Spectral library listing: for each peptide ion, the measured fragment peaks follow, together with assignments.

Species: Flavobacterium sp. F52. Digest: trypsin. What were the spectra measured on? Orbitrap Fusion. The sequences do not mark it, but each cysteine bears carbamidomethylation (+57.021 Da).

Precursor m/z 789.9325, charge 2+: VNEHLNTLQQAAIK
350.134	16	?
350.176	13	?
381.151	20	int(NEH)
452.215	14	?
480.220	25	b4
529.307	31	?
530.335	14	y5
533.784	16	?
544.218	43	?
544.228	60	?
544.241	44	?
549.267	17	?
565.308	20	a5
584.292	23	?
589.298	17	b10²⁺
589.808	17	?
593.303	28	b5
594.302	44	?
603.306	14	?
615.275	17	?
616.300	32	b11-NH3²⁺
618.856	51	y11²⁺
619.353	59	y11²⁺ iso1
621.287	17	?
622.304	14	?
624.820	52	b11²⁺
643.274	23	?
643.290	33	?
643.300	18	?
649.323	16	?
651.827	18	b12-NH3²⁺
658.828	15	?
660.326	15	b12²⁺
660.843	29	?
683.333	36	?
683.835	49	?
688.323	13	?
702.839	14	?
707.352	32	b6
725.414	79	?
731.874	15	y13-NH3²⁺
739.324	15	?
739.833	35	?
740.398	34	y13²⁺
741.391	14	?
745.373	13	?
745.881	14	?
746.387	40	?
771.349	13	?
771.466	17	y7
772.362	30	?
780.358	89	?
780.368	100	?
781.419	100	precursor-NH3²⁺
792.397	48	?
792.421	40	?
846.428	62	?
872.510	14	y8
885.412	33	?
886.423	64	?
888.436	14	?
959.511	16	?
986.557	25	y9
1049.534	14	b9
How sure: firm, 99%

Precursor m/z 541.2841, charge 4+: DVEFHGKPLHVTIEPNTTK
248.158	10	y2
249.125	10	?
335.695	17	?
371.230	17	?
396.168	12	int(EFH-H2O)
414.176	20	int(EFH)
429.218	14	?
435.748	10	?
442.229	14	?
446.222	10	y4-NH3
450.744	11	?
456.236	10	?
463.250	12	y4
464.740	30	?
473.747	19	?
490.230	10	?
500.275	9	?
500.778	10	?
505.320	11	?
509.281	19	?
514.276	23	?
523.270	12	?
533.315	19	?
533.797	12	?
534.273	10	?
543.281	19	y5-NH3
557.976	29	y15³⁺
560.299	100	y5
564.802	14	?
565.295	14	?
566.793	10	?
567.299	11	b15³⁺
570.804	18	?
573.805	22	?
599.292	10	?
607.333	12	?
621.339	14	?
623.836	11	?
630.341	22	b11²⁺
632.390	15	?
642.293	12	?
644.006	12	?
644.347	21	?
650.009	26	y17³⁺
650.343	42	y17³⁺ iso1
663.335	10	?
671.339	15	y6-H2O
671.847	26	b12-H2O²⁺
675.372	17	y12²⁺
677.345	9	?
680.848	14	b12²⁺
681.360	14	?
686.363	14	?
689.350	22	y6
690.369	13	?
694.868	14	?
695.861	12	?
767.930	18	y14²⁺
781.420	50	?
802.431	20	y7
836.962	11	?
841.440	9	b15-H2O²⁺
903.475	38	y8
1002.545	18	y9
How sure: firm, 99%

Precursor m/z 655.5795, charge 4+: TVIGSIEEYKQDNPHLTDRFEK
325.223	3	?
346.090	3	?
372.186	3	int(KQD)
463.244	2	?
500.263	2	?
523.272	3	y8²⁺
562.319	5	?
563.274	2	?
571.806	4	?
572.298	7	?
582.277	3	?
596.537	2	?
607.854	5	?
610.327	2	?
611.298	2	?
615.815	3	b11-H2O²⁺
628.823	4	y10²⁺
641.316	3	?
651.326	4	precursor-NH3⁴⁺
657.337	4	?
678.655	3	?
683.989	3	?
686.312	2	?
689.387	5	?
721.352	10	y17³⁺
732.340	3	?
742.360	3	?
742.856	6	?
744.698	3	?
745.319	2	?
750.362	11	y12²⁺
753.909	4	?
754.691	3	?
756.359	7	?
758.381	4	?
760.885	2	?
763.365	6	?
764.035	16	?
769.370	47	y19³⁺
780.378	2	?
786.046	2	?
795.395	8	y6
796.050	2	?
801.070	5	?
801.388	11	?
807.065	100	y20³⁺
810.453	3	?
812.910	3	?
813.399	3	?
814.407	7	y13²⁺
814.912	9	y13²⁺ iso1
840.756	5	?
895.944	6	y14²⁺
896.443	10	y14²⁺ iso1
920.463	3	?
960.460	6	y15²⁺
960.960	8	y15²⁺ iso1
999.461	2	?
1016.487	4	?
1024.991	14	y16²⁺
1125.550	3	?
1153.551	6	y19²⁺
1154.547	6	?
1164.506	3	?
How sure: firm, 99%

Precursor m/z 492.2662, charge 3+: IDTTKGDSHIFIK
261.160	5	int(IF)
364.695	4	?
369.146	4	?
406.715	5	?
407.263	14	y3
407.689	5	?
410.565	4	?
416.226	13	y11³⁺
421.213	5	?
421.686	6	?
454.573	14	y12³⁺
464.227	12	?
467.590	4	?
468.240	5	?
477.249	5	?
478.227	23	b9²⁺
486.262	15	precursor-H2O³⁺
494.747	4	?
503.281	13	?
520.344	10	y4
520.773	4	?
521.393	4	?
522.793	21	y9²⁺
525.763	5	b10-H2O²⁺
530.222	6	?
534.768	8	b10²⁺
537.759	4	?
538.264	7	?
542.750	6	?
543.275	11	?
551.758	13	?
564.312	6	y10-H2O²⁺
564.805	7	y10-NH3²⁺
573.314	12	y10²⁺
573.821	21	?
594.804	5	?
598.319	6	b6-H2O
599.829	6	?
608.299	12	b11²⁺
616.362	7	?
618.302	6	?
623.840	37	y11²⁺
629.833	24	?
638.319	4	?
643.303	7	?
657.293	9	?
657.401	5	y5
658.305	4	?
663.850	9	?
664.341	5	?
672.349	16	y12-H2O²⁺
681.354	100	y12²⁺
729.353	5	?
731.358	10	b7
744.442	6	y6
745.343	5	?
758.405	4	?
770.378	5	?
831.417	4	?
842.360	6	?
858.423	7	?
916.483	27	y8
955.441	5	b9
1103.510	4	?
How sure: firm, 99%